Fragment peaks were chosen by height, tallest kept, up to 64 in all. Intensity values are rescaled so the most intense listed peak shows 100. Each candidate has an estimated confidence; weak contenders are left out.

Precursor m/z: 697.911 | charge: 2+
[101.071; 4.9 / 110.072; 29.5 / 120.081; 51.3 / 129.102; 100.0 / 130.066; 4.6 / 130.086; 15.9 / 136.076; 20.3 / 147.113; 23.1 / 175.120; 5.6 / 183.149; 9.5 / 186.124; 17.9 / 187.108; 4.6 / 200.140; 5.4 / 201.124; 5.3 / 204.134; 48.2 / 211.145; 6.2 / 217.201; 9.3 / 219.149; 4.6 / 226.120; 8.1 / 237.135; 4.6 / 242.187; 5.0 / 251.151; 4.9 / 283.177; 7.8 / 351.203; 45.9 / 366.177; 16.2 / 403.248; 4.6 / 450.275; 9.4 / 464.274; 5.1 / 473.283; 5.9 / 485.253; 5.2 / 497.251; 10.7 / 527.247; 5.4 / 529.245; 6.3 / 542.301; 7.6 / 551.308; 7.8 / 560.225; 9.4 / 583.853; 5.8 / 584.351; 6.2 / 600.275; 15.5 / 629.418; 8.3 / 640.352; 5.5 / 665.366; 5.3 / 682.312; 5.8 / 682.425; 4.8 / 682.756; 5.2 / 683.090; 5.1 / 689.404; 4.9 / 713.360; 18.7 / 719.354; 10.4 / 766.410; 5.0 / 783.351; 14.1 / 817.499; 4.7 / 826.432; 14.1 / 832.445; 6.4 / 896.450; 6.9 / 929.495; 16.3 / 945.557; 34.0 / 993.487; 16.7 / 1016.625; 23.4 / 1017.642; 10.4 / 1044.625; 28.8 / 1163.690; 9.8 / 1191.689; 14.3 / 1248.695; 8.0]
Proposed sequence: VFRLITSQVFGK, probability 0.99
Molecular formula: C66H107N17O16; Monoisotopic mass: 1393.8082 Da; Explained intensity: 56%; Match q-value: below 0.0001; Taxon: Mus musculus; Observed mass: 1393.807 Da; Order not fixed by the main ion series: V1-R3
Assignments: 147.113 [y1] | 204.134 [y2] | 351.203 [y3] | 450.275 [y4] | 665.366 [y6] | 766.410 [y7] | 403.248 [b3] | 629.418 [b5] | 817.499 [b7] | 945.557 [b8] | 473.283 [b8++] | 1044.625 [b9] | 1191.689 [b10] | 1248.695 [b11] | 129.102 [y1-H2O] | 130.086 [y1-NH3] | 186.124 [y2-H2O] | 187.108 [y2-NH3] | 464.274 [b8-H2O++] | 219.149 [a2] | 1016.625 [a9] | 689.404 [prec-NH3++] | 101.071 [immonium Q] | 120.081 [immonium F]

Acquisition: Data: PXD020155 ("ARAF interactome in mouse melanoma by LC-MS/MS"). Sample origin: Mus musculus. Sample conditions: strain: NRAS-mutated mouse melanoma cells; material: cultured melanoma cells; medium: HAM F-12 with 10% fetal bovine serum; extract: anti-ARAF immunoprecipitation, on-bead tryptic digest. Proteolysis was carried out with trypsin. Run on Q Exactive HF-X, fragmented with HCD.